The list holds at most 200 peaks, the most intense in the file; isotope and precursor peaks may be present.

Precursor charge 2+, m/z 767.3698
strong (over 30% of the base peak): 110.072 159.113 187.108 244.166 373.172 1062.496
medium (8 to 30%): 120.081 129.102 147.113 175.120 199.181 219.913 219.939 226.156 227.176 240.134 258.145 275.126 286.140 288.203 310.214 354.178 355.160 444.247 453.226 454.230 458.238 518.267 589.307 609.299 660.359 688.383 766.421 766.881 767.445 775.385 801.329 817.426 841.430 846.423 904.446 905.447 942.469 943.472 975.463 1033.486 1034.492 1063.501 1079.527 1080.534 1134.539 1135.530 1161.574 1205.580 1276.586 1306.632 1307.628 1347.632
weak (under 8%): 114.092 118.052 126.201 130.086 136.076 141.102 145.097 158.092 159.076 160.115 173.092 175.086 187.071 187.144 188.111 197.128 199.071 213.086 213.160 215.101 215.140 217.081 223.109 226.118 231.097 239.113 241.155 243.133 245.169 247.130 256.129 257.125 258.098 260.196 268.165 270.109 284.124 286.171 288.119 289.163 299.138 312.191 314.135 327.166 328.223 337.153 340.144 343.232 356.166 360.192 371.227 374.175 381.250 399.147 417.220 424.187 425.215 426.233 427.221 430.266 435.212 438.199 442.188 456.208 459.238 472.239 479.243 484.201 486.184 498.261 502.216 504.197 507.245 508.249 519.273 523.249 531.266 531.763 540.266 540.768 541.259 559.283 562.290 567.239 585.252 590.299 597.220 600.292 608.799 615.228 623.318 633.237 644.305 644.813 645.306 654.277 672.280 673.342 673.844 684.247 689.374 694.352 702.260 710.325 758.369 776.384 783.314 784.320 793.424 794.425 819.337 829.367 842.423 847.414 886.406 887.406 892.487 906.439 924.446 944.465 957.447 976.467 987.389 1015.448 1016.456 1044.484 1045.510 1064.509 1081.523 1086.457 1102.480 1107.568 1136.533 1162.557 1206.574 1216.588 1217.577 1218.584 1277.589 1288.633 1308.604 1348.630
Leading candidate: SVADVSEADTESVPK
Probability: 0.99
Modifications: none
Elemental formula: C63H104N16O28
Monoisotopic mass: 1532.7206 Da
Precursor error: +2.9 ppm
Matched intensity: 44%
Bonds covered: 12 of 14
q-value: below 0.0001
Species: Drosophila melanogaster
Residues the ladder does not order: S1-V2, T10-E11
Interpreted peaks:
- 129.102: y1-H2O+
- 130.086: y1-NH3+
- 147.113: y1+
- 159.076: internal AD-CO
- 159.113: a2+
- 160.115: a2+ 13C
- 187.071: internal AD
- 187.108: b2+
- 188.111: b2+ 13C
- 197.128: internal VP
- 199.071: internal SE-H2O
- 213.086: internal TE-H2O
- 215.101: internal DV
- 217.081: internal SE
- 226.156: y2-H2O+
- 231.097: internal TE
- 240.134: b3-H2O+
- 244.166: y2+
- 245.169: y2+ 13C
- 258.145: b3+
- 270.109: internal SEA-H2O
- 286.140: internal VAD
- 288.119: internal SEA
- 343.232: y3+
- 355.160: b4-H2O+
- 356.166: b4-H2O+ 13C
- 373.172: b4+
- 374.175: b4+ 13C
- 430.266: y4+
- 444.247: a5+
- 454.230: b5-H2O+
- 472.239: b5+
- 541.259: b6-H2O+
- 660.359: y6+
- 758.369: p-H2O++
- 775.385: y7+
- 776.384: y7+ 13C
- 846.423: y8+
- 957.447: y9-H2O+
- 975.463: y9+
- 976.467: y9+ 13C
- 1044.484: y10-H2O+
- 1062.496: y10+
- 1063.501: y10+ 13C
- 1064.509: y10+ 13C2
- 1086.457: b11-H2O+
- 1161.574: y11+
- 1276.586: y12+
- 1277.589: y12+ 13C
- 1347.632: y13+
- 1348.630: y13+ 13C
Likely interfering peptide: LLTATESEVATQNR (2+), giving y1+ 175.120, b2+ 227.176, y2+ 289.163, b3+ 328.223, y3+ 417.220, y4+ 518.267, y5+ 589.307, y8+ 904.446, y9+ 1033.486, y10+ 1134.539, y11+ 1205.580, y12+ 1306.632

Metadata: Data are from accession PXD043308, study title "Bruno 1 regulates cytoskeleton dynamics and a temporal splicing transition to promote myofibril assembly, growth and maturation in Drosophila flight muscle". Derived from Drosophila melanogaster. The sample: material: flight muscle. For digestion, trypsin was used. The instrument was Q Exactive HF, and the fragmentation method was HCD.